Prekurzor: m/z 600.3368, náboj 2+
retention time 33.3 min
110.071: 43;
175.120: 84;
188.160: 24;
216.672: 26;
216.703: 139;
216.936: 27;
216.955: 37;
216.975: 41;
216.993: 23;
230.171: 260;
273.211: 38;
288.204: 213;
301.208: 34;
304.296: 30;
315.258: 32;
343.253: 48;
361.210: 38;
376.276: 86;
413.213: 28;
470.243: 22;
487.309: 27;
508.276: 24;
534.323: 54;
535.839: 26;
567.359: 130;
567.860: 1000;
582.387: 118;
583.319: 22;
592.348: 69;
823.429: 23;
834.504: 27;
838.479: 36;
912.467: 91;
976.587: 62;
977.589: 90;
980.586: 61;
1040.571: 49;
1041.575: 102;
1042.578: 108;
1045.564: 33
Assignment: [TMT6plex]-IYQYDLR
Probability correct: 0.90
Modifications: a TMT 6/10/11-plex tag on the N-terminus | Chemical formula: C53[13C]4H87N12[15N]O15 | Monoisotopic mass: 1198.6549 Da | Precursor mass error: +3.4 ppm | Bonds covered: 3 of 6 | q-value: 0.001 | Protein match: NEDD1 gamma-tubulin ring complex targeting factor (Nedd1, A0ABK0L1L0) | Protein's organism: Rattus norvegicus | Precursor neutral mass: 1198.659 Da
Matched peaks:
ion	m/z
y1	175.120
y2	288.204
b1	343.253
b5	912.467
a1	315.258
cleaved tag	230.171

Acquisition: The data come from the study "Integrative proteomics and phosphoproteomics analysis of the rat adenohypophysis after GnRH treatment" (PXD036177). The sample analysed here came from Rattus norvegicus. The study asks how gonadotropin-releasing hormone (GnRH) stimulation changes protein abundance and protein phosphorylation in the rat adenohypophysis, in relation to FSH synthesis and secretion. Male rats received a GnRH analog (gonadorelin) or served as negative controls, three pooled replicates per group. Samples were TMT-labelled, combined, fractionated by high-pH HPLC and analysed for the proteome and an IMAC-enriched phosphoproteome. Recorded for this sample: material: adenohypophysis; multiplexed conditions: negative control and GnRH (gonadorelin) treated. Proteolysis was carried out with trypsin. The spectra come from Q Exactive HF, and fragmentation was by HCD.